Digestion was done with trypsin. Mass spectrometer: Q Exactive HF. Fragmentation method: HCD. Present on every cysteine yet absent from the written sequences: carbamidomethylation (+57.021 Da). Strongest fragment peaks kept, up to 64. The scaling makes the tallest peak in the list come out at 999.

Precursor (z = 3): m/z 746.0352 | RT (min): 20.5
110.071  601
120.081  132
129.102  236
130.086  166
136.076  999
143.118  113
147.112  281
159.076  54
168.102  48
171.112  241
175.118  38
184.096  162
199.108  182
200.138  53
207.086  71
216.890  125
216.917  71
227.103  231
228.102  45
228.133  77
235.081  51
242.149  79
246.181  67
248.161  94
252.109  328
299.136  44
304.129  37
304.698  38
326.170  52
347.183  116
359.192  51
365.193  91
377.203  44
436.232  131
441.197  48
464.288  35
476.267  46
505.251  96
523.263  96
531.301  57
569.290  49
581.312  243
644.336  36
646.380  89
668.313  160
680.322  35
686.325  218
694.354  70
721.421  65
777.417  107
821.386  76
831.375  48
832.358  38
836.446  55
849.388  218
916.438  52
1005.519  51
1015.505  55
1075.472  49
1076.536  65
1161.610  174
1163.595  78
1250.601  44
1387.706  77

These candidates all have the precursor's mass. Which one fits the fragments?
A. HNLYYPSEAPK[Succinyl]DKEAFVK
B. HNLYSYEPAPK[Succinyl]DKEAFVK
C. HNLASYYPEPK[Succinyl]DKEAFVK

Answer: C (HNLASYYPEPK[Succinyl]DKEAFVK). Series b and y, matched ions: 10 for A, 10 for B and 16 for C.

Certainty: 99%
Peak identities:
147.112,y1
246.181,y2
464.288,y4
721.421,y6
836.446,y7
1161.610,y9
581.312,y9++
1387.706,y11
694.354,y11++
252.109,b2
365.193,b3
436.232,b4
523.263,b5
686.325,b6
849.388,b7
1075.472,b9
129.102,y1-H2O
130.086,y1-NH3
235.081,b2-NH3
347.183,b3-H2O
505.251,b5-H2O
668.313,b6-H2O
831.375,b7-H2O
832.358,b7-NH3
821.386,a7
159.076,internal AS
199.108,internal PE-CO
200.138,internal NL-CO
227.103,internal PE
228.133,internal NL
326.170,internal PK[Succinyl]
441.197,internal PK[Succinyl]D
569.290,internal PK[Succinyl]DK
110.071,H immonium
120.081,F immonium
136.076,Y immonium